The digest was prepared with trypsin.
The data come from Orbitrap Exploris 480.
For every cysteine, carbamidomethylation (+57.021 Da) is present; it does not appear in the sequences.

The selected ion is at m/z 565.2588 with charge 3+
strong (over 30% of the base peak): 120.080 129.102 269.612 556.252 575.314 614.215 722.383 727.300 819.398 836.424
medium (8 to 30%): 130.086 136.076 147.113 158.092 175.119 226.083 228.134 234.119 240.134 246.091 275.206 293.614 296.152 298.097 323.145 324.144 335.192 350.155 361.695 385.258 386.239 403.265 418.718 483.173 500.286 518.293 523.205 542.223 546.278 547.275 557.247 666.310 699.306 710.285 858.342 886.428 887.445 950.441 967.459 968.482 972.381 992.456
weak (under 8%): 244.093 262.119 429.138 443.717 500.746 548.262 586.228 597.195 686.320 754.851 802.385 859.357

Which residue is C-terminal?
K, lysine.

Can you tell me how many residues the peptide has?
14 residues.

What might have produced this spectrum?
{"NAHCMLMNFGDQKK": 0.99}

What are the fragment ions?
F immonium 120.080, b6 727.300, y5 575.314, b5 614.215, y7 836.424, y1-H2O 129.102, y6 722.383, y7-NH3 819.398, y1 147.113, b4 483.173, b7 858.342, y6++ 361.695, y8 967.459, a2 158.092, y8-NH3 950.441, a6 699.306, b8 972.381, y3 403.265, y1-NH3 130.086, b3 323.145, y2 275.206, y4-H2O 500.286, internal HCML 542.223, internal MN 246.091, y3-NH3 386.239, internal HC 298.097, y4 518.293, y7++ 418.718, b12++ 710.285, y3-H2O 385.258, internal NF 262.119, internal DQ 244.093, y12++ 754.851, y11++ 686.320, b5-NH3 597.195, internal HCM 429.138

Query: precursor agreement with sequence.
Error in ppm: +0.7 (calculated m/z 565.2584).